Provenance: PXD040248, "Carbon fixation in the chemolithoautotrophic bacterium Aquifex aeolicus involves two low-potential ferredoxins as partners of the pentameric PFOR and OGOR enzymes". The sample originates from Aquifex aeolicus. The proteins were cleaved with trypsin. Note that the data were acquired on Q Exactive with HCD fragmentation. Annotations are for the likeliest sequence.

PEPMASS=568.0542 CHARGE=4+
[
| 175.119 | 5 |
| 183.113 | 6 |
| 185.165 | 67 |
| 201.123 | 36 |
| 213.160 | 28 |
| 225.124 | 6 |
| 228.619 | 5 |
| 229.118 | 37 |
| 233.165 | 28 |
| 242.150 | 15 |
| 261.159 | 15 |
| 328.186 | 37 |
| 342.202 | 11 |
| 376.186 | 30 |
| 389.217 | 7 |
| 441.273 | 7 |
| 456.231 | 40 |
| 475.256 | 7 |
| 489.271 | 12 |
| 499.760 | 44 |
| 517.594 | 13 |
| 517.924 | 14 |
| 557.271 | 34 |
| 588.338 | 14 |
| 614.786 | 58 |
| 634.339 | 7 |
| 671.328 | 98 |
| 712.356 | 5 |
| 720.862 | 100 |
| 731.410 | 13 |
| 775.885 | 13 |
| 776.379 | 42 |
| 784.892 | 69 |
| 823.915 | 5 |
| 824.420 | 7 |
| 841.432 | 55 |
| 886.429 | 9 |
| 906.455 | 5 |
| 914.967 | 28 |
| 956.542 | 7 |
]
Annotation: y1 +R 175.119 | y4 +SHG 456.231 | y4^2 228.619 | y9^2 499.760 | y10^2 +D 557.271 | y11^2 +D 614.786 | y12^2 +L 671.328 | y13^2 +V 720.862 | y14^2 +Q 784.892 | y15^2 +L 841.432 | y16^2 +F 914.967 | b2 +VL 213.160 | b3 +D 328.186 | b4 +L 441.273 | b5 +F 588.338 | y13-NH3^2 712.356 | y14-H2O^2 775.885 | y14-NH3^2 776.379 | y16-NH3^2 906.455 | a2 185.165 | int(LD-CO) 201.123 | int(LD) 229.118 | int(LF-CO) 233.165 | int(LQ) 242.150 | int(LF) 261.159 | int(LDL) 342.202 | int(DLF) 376.186 | int(FLQ) 389.217 | int(LDLF) 489.271
First choice: VLDLFLQVLDDGRLTDSHGR
Assignment confidence: 99%
Modifications: none | Elemental formula: C99H161N29O32 | Error: +0.6 ppm | Explained intensity: 91% | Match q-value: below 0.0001 | Protein match: Chaperone protein ClpB (clpB, O67588) | Species: Aquifex aeolicus | Neutral mass: 2268.188 Da | Stretches of unproven order: V1-L2, G12-D16, S17-G19